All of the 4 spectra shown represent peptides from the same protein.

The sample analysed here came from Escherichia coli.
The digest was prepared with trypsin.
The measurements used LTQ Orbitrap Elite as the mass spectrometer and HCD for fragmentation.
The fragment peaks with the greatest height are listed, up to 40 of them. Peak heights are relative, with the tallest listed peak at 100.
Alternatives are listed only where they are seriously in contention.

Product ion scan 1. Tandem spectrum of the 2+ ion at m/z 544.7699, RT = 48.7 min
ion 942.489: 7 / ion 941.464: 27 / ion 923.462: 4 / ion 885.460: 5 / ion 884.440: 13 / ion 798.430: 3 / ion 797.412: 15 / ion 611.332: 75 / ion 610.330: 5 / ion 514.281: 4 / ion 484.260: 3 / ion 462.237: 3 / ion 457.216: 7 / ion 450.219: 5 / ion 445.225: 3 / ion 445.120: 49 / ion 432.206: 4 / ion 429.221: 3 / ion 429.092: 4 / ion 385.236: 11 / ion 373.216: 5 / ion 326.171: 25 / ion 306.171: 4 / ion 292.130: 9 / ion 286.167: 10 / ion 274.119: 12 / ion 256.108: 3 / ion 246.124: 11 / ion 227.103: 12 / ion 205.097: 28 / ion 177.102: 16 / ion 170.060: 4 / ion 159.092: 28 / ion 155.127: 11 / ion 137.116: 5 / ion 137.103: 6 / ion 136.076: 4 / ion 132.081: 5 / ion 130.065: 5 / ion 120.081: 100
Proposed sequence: FGSWPEVMK[+8.0142]
Confidence in the match: 99%
Interpreted peaks: 120.081 -> Imm-F, 611.332 -> y5+, 159.092 -> Imm-W, 205.097 -> b2+, 941.464 -> y8+, 326.171 -> internal-PEV, 177.102 -> a2+, 797.412 -> y6+, 884.440 -> y7+, 227.103 -> internal-PE, 274.119 -> b3-H2O+, 385.236 -> y3+, 155.127 -> y1+, 286.167 -> y2+, 292.130 -> b3+, 137.116 -> y1-H2O+, 514.281 -> y4+, 306.171 -> y5++, 923.462 -> y8-H2O+

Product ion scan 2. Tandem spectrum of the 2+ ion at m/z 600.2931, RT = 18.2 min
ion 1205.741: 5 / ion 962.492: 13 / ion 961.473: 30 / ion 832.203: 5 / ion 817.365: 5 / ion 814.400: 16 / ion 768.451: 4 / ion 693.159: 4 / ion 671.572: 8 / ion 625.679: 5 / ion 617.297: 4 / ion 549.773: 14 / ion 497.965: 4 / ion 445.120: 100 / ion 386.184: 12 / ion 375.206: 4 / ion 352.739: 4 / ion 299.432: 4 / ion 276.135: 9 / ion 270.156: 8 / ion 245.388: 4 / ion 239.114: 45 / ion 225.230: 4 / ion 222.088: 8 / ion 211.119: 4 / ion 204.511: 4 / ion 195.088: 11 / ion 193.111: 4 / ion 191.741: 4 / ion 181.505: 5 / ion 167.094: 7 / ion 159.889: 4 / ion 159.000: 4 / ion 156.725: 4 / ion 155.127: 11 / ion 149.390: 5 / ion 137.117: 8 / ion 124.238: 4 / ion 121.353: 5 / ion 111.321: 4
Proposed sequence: THFTSGGELDK[+8.0142]
Confidence in the match: 99%
Interpreted peaks: 239.114 -> b2+, 961.473 -> y9+, 814.400 -> y8+, 549.773 -> y10++, 386.184 -> b3+, 155.127 -> y1+, 270.156 -> y2+, 137.117 -> y1-H2O+, 211.119 -> a2+

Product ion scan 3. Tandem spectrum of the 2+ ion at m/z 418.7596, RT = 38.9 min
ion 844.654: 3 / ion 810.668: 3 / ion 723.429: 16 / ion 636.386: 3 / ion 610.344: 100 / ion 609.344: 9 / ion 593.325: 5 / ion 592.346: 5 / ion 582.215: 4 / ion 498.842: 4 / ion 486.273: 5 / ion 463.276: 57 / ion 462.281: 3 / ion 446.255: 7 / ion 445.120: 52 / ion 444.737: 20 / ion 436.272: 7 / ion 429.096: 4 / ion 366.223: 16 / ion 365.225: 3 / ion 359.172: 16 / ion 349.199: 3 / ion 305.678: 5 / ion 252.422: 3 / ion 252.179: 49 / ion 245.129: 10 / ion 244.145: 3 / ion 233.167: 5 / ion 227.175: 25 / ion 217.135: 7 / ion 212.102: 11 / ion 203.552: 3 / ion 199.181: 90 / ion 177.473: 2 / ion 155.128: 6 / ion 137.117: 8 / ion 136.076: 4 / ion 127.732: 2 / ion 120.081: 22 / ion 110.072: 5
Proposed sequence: LIFPNPK[+8.0142]
Confidence in the match: 99%
Interpreted peaks: 610.344 -> y5+, 199.181 -> a2+, 463.276 -> y4+, 252.179 -> y2+, 227.175 -> b2+, 120.081 -> Imm-F, 366.223 -> y3+, 723.429 -> y6+, 359.172 -> internal-FPN, 212.102 -> internal-PN, 245.129 -> internal-FP, 137.117 -> y1-H2O+, 217.135 -> internal-FP-CO, 155.128 -> y1+, 305.678 -> y5++, 349.199 -> y3-NH3+

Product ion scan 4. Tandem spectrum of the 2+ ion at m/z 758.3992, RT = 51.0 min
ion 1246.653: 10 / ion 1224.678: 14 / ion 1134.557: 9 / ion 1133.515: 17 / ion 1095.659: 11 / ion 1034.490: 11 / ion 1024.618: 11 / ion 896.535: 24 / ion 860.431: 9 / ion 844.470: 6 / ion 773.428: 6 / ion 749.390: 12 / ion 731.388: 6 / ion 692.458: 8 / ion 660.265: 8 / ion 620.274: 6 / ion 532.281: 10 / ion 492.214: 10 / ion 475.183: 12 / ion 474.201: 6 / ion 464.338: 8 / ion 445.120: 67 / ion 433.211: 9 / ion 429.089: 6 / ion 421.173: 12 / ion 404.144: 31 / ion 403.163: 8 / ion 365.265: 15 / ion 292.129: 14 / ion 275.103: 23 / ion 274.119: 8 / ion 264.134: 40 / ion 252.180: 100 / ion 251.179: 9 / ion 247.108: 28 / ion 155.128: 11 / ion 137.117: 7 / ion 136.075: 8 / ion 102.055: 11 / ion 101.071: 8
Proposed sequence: QYEAQGFEVVIPK[+8.0142]
Confidence in the match: 99%
Interpreted peaks: 252.180 -> y2+, 264.134 -> a2+, 404.144 -> b3-NH3+, 896.535 -> y8+, 275.103 -> b2-NH3+, 1133.515 -> b10-H2O+, 365.265 -> y3+, 292.129 -> b2+, 1224.678 -> y11+, 749.390 -> p-H2O++, 475.183 -> b4-NH3+, 421.173 -> b3+, 102.055 -> Imm-E, 155.128 -> y1+, 492.214 -> b4+, 433.211 -> internal-GFEV, 660.265 -> b6-NH3+, 274.119 -> b2-H2O+, 101.071 -> a1+, 136.075 -> Imm-Y, 464.338 -> y4+, 403.163 -> b3-H2O+, 137.117 -> y1-H2O+, 620.274 -> b5+, 474.201 -> b4-H2O+

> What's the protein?
Thiosulfate-binding protein (cysP, P16700).

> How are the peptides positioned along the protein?
LIFPNPK (147-153), QYEAQGFEVVIPK (227-239), FGSWPEVMK (312-320), THFTSGGELDK (321-331).

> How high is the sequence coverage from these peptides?
The peptides include 40 of the 338 residues of the protein (12%).